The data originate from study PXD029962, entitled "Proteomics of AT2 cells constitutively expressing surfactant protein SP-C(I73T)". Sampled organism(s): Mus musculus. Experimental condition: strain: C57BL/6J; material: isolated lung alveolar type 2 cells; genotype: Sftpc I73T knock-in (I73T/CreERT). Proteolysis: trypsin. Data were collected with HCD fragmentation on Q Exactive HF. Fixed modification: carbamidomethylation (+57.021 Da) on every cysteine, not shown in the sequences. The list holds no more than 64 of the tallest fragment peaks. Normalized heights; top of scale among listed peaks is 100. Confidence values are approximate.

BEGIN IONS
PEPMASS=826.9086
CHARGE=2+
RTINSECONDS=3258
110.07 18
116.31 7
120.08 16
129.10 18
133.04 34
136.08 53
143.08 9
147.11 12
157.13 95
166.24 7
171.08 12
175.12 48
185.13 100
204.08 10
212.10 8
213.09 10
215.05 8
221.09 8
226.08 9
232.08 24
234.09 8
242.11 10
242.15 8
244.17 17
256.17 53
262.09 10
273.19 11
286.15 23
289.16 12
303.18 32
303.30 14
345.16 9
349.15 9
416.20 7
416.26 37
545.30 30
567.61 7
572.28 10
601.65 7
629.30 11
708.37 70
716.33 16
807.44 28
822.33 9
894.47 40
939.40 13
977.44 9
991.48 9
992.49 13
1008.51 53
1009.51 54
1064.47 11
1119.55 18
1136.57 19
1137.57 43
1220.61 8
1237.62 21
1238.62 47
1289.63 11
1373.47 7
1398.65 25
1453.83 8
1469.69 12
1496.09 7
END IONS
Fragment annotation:
175.12,y(1)
303.18,y(2)
416.26,y(3)
545.30,y(4)
708.37,y(5)
807.44,y(6)
894.47,y(7)
1008.51,y(8)
1136.57,y(9)
1237.62,y(10)
185.13,b(2)
256.17,b(3)
416.20,b(4)
286.15,y(2)-NH3
991.48,y(8)-NH3
1119.55,y(9)-NH3
157.13,a(2)
204.08,internal AC-CO
232.08,internal AC
234.09,internal CT-CO
242.15,internal IQ
262.09,internal CT
345.16,internal LAC
133.04,imm C(cam)
136.08,imm Y
1009.51,y(8) isotope
Candidate sequences:
* ALACTQNSVYEIQR | 0.99
Modifications: only the fixed ones | Calculated monoisotopic mass: 1651.7988 Da | Error: +2.3 ppm | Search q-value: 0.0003 | Species: Mus musculus | Residues the ladder does not order: A1-L2